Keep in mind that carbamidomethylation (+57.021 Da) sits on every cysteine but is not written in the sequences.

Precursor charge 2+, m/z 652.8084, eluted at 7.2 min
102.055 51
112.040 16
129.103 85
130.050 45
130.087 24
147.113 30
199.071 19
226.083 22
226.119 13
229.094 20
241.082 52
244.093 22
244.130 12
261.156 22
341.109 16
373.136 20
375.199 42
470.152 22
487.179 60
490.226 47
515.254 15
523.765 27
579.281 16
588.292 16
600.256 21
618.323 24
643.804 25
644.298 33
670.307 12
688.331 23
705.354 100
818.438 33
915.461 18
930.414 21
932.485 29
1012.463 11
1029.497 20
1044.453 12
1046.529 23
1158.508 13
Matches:
  [Acetyl]-SENNLSKDNNK (confidence 99%)
Molecular formula: C51H85N17O23
Error: +1.4 ppm
Bonds covered: 10 of 10
Protein match: Small heat shock protein, putative (PF3D7_1304500, Q8IES0)
Location: 2-12
Protein's organism: Plasmodium falciparum
Observed mass: 1303.602 Da
Labelled peaks: 102.055: a1; 129.103: y1-H2O; 130.050: b1; 130.087: y1-NH3; 147.113: y1; 226.083: int(EN-H2O); 229.094: int(NN); 241.082: b2-H2O; 244.093: int(EN); 244.130: y2-NH3; 261.156: y2; 373.136: b3; 375.199: y3; 470.152: b4-NH3; 487.179: b4; 490.226: y4; 515.254: y9-NH3²⁺; 523.765: y9²⁺; 579.281: y10-H2O²⁺; 588.292: y10²⁺; 618.323: y5; 643.804: p-H2O²⁺; 644.298: p-NH3²⁺; 688.331: y6-NH3; 705.354: y6; 818.438: y7; 915.461: y8-NH3; 930.414: b8; 932.485: y8; 1029.497: y9-NH3; 1044.453: b9; 1046.529: y9; 1158.508: b10

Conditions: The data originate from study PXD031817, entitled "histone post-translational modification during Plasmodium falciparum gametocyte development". The sample material stems from Plasmodium falciparum 3D7. Conditions of this sample: strain: 3D7; material: gametocytes; extract: acid-extracted histones, in-gel digest. Digest: trypsin. Acquisition instrument: Q Exactive Plus.